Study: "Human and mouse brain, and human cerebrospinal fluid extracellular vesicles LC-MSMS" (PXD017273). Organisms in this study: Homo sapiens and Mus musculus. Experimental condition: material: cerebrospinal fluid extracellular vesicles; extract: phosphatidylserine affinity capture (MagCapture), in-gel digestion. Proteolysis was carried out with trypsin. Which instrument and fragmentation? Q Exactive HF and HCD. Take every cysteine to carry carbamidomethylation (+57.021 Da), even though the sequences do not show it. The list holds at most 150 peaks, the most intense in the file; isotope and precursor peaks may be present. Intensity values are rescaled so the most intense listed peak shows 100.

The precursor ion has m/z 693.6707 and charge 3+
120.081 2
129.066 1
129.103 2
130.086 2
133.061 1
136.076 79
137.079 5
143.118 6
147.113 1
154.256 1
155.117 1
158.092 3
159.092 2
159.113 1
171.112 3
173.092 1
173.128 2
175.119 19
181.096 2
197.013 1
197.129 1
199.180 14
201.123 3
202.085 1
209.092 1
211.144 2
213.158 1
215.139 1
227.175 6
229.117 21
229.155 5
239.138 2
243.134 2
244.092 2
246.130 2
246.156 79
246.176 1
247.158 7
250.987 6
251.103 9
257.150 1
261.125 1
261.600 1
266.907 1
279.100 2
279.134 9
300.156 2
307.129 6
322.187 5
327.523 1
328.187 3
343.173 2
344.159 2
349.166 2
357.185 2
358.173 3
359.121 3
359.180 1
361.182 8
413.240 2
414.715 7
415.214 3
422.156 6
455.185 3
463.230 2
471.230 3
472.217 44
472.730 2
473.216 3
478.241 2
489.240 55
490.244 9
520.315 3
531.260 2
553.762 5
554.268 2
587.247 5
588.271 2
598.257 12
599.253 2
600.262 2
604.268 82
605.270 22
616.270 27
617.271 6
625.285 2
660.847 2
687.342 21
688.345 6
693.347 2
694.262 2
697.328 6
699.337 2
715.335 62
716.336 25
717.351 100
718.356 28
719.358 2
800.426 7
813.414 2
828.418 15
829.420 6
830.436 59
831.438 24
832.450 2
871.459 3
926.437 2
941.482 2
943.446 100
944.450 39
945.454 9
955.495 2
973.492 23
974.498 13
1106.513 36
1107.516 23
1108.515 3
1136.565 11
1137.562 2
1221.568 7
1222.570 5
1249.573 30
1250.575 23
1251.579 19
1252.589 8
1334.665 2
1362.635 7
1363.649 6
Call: RAEDGSVIDYE(me)LIDQDAR
Reliability: fairly high, 90%
Next best: none in contention
Chemical formula: C87H139N25O34 | Monoisotopic mass: 2077.9916 Da | Intensity explained: 93% | Stretches of unproven order: R1-A2, G5-S6
Ion assignments:
136.076 immonium Y
137.079 immonium Y M+1
158.092 y1-NH3
175.119 y1
181.096 y3^2
199.180 int(LI-CO)
201.123 int(ID-CO)
213.158 int(VI)
227.175 int(LI)
229.117 int(ID)
229.155 int(E(me)L-CO)
239.138 int(E(me)L-H2O)
244.092 int(DQ)
246.156 y2
247.158 y2 M+1
257.150 int(E(me)L)
279.134 int(YE(me)-CO)
307.129 int(YE(me))
328.187 int(VID)
343.173 y3-H2O
344.159 y3-NH3
349.166 b7-H2O^2
357.185 b3
358.173 b7^2
359.121 int(DQD)
361.182 y3
414.715 b8^2
415.214 b8^2 M+1
422.156 int(DYE(me))
455.185 b4-NH3
463.230 b9-H2O^2
471.230 y4-H2O
472.217 b4
473.216 b4 M+1
478.241 y8-H2O^2
489.240 y4
490.244 y4 M+1
553.762 b10^2
554.268 b10^2 M+1
587.247 y5-NH3
588.271 a6
598.257 b6-H2O
604.268 y5
605.270 y5 M+1
616.270 b6
617.271 b6 M+1
625.285 b11^2
687.342 a7
688.345 a7 M+1
697.328 b7-H2O
699.337 y6-H2O
715.335 b7
716.336 b7 M+1
717.351 y6
718.356 y6 M+1
719.358 y6 M+2
800.426 a8
813.414 y7-NH3
828.418 b8
829.420 b8 M+1
830.436 y7
831.438 y7 M+1
926.437 y16^2
943.446 b9
944.450 b9 M+1
945.454 b9 M+2
955.495 y8-H2O
973.492 y8
974.498 y8 M+1
1106.513 b10
1107.516 b10 M+1
1108.515 b10 M+2
1136.565 y9
1137.562 y9 M+1
1221.568 a11
1222.570 a11 M+1
1249.573 b11
1250.575 b11 M+1
1251.579 b11 M+2
1252.589 b11 M+3
1334.665 a12
1362.635 b12
1363.649 b12 M+1